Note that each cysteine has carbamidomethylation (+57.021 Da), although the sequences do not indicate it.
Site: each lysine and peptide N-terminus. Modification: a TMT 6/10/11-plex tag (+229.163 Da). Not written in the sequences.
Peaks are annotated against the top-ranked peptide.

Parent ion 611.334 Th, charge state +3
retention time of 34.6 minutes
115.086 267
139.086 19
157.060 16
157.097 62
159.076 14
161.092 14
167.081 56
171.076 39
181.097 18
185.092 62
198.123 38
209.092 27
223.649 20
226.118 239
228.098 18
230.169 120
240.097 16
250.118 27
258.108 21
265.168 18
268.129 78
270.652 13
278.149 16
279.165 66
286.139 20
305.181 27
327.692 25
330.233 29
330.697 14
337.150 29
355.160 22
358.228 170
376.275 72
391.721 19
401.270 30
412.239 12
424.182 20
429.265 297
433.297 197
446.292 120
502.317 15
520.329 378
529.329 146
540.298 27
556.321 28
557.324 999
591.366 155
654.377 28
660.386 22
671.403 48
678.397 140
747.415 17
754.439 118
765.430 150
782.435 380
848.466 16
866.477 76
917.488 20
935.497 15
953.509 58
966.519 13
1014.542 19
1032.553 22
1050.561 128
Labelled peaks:
376.275,y1+
433.297,y2+
520.329,y3+
591.366,y4+
678.397,y5+
765.430,y6+
866.477,y7+
953.509,y8+
1050.561,y9+
358.228,b1+
429.265,b2+
557.324,b3+
654.377,b4+
782.435,b5+
966.519,b7+
502.317,y3-H2O+
660.386,y5-H2O+
330.697,y5-H2O++
747.415,y6-H2O+
848.466,y7-H2O+
935.497,y8-H2O+
1032.553,y9-H2O+
412.239,b2-NH3+
540.298,b3-NH3+
330.233,a1+
401.270,a2+
529.329,a3+
754.439,a5+
157.097,int. PS-CO
159.076,int. SA
167.081,int. PS-H2O
185.092,int. PS
198.123,int. QP-CO
226.118,int. QP
268.129,int. PST-H2O
286.139,int. PST
230.169,intact tag
Sequence: QAQPQPSTSSASGK (near certain, 99%)
Elemental formula: C71[13C]8H132N20[15N]2O27; Theoretical neutral mass: 1830.9841 Da; Cleavages seen: 13 of 13; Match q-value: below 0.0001; Protein: Protein purity of essence (poe, Q9VLT5); Position in protein: 3489-3502; Measured neutral mass: 1830.980 Da; Order not shown by the fragments: none

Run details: The biological material was derived from Drosophila melanogaster. Conditions of this sample: material: embryos; time: 18-24 h after egg laying; extract: anti-HA immunoprecipitation; mixed conditions: BRWD3-HA IP and Oregon-R control IP, 3 replicates each. The digest was prepared with trypsin. The mass spectrometer used was Orbitrap Fusion, with HCD as the fragmentation method.